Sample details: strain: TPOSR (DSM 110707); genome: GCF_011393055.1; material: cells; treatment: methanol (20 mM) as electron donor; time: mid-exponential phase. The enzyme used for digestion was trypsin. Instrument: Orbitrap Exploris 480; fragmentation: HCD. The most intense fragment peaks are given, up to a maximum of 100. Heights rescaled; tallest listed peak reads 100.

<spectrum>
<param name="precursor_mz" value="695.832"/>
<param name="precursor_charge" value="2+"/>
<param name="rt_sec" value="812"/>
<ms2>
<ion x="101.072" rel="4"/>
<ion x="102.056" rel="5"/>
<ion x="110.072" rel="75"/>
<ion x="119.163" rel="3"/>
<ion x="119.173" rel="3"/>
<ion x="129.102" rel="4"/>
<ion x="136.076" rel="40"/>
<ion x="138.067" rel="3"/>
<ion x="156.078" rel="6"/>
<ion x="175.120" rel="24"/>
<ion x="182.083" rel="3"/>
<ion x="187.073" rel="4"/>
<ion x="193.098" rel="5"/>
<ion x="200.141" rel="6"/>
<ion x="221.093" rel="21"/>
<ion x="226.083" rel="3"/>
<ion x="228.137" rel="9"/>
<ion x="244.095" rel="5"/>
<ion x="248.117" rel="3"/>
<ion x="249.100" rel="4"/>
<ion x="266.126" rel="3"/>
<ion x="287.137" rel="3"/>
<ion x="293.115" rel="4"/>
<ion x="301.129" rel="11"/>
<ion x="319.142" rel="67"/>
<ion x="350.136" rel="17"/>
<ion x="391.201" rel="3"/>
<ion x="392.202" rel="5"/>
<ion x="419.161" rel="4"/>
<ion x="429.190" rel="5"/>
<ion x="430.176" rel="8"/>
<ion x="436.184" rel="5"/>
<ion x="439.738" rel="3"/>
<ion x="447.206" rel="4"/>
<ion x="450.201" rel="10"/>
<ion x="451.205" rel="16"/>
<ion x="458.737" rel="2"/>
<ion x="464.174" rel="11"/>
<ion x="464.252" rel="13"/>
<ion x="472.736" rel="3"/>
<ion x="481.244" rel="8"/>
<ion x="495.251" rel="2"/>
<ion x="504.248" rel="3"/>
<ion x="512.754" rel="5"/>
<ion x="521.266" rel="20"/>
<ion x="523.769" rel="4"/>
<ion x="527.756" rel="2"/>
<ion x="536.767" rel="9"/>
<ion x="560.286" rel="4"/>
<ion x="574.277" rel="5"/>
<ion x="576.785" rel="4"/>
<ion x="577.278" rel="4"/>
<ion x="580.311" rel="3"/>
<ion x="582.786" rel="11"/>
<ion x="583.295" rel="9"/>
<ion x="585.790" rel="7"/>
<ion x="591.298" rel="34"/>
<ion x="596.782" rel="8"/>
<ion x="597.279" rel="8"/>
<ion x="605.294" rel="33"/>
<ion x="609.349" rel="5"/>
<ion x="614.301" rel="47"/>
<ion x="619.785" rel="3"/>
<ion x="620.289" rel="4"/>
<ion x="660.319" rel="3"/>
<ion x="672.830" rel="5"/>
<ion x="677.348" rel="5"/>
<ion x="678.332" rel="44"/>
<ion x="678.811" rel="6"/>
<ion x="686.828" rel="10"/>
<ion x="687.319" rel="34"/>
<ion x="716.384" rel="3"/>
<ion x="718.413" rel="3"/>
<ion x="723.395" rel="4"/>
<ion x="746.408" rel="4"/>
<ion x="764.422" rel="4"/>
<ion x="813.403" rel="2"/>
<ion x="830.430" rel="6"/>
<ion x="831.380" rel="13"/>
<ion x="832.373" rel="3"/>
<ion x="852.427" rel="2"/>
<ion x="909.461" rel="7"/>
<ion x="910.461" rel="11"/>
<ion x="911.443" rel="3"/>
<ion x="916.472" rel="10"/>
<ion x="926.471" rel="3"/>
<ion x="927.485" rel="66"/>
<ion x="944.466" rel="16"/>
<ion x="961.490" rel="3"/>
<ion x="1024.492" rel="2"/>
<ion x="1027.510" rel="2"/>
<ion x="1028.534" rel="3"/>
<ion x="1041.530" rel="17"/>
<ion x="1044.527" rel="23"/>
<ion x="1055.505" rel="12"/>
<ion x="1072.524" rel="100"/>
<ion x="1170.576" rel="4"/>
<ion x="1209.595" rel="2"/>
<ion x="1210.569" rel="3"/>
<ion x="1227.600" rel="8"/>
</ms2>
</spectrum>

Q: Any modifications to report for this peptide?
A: No, nothing to report.

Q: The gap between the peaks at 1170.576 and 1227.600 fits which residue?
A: The observed gap, 57.024, agrees with the residue mass of glycine (G), 57.021.

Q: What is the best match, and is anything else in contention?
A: YGENPNRLQHY
Match probability: 0.99

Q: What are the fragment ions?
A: 101.072 imm(Q) | 102.056 imm(E) | 110.072 imm(H) | 136.076 imm(Y) | 182.083 y1 | 187.073 int(GE) | 193.098 a2 | 221.093 b2 | 226.083 int(EN-H2O) | 244.095 int(EN) | 266.126 int(QH) | 301.129 y2-H2O | 319.142 y2 | 350.136 b3 | 429.190 y3-H2O | 430.176 y3-NH3 | 436.184 a4 | 447.206 y3 | 464.174 b4 | 464.252 y7^2+ | 472.736 b8^2+ | 512.754 y8-NH3^2+ | 521.266 y8^2+ | 527.756 b9-H2O^2+ | 536.767 b9^2+ | 560.286 y4 | 576.785 y9-H2O^2+ | 577.278 y9-NH3^2+ | 585.790 y9^2+ | 596.782 b10-NH3^2+ | 597.279 b10-NH3^2+ 13C | 605.294 b10^2+ | 609.349 int(PNRLQ) | 614.301 y10^2+ | 686.828 precursor-H2O^2+ | 687.319 precursor-NH3^2+ | 716.384 y5 | 746.408 int(PNRLQH) | 813.403 y6-NH3 | 830.430 y6 | 831.380 b7 | 910.461 y7-NH3 | 916.472 a8 | 927.485 y7 | 944.466 b8 | 1024.492 y8-NH3 | 1041.530 y8 | 1044.527 a9 | 1055.505 b9-NH3 | 1072.524 b9 | 1170.576 y9 | 1209.595 b10 | 1210.569 y10-NH3 | 1227.600 y10

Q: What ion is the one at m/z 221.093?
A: The signal at m/z 221.093 is annotated b2: the first 2 residues (YG), charge 1+.

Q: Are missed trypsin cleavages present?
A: 1 altogether: after R7.

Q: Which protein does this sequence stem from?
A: Glycine--tRNA ligase alpha subunit (glyQ, A0A6N7INN6, Desulfofundulus thermobenzoicus), residues 64 to 74 (other genes whose proteins hold it: 1).

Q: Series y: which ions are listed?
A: y1, y2, y3, y4, y5, y6, y7, y8, y9 and y10.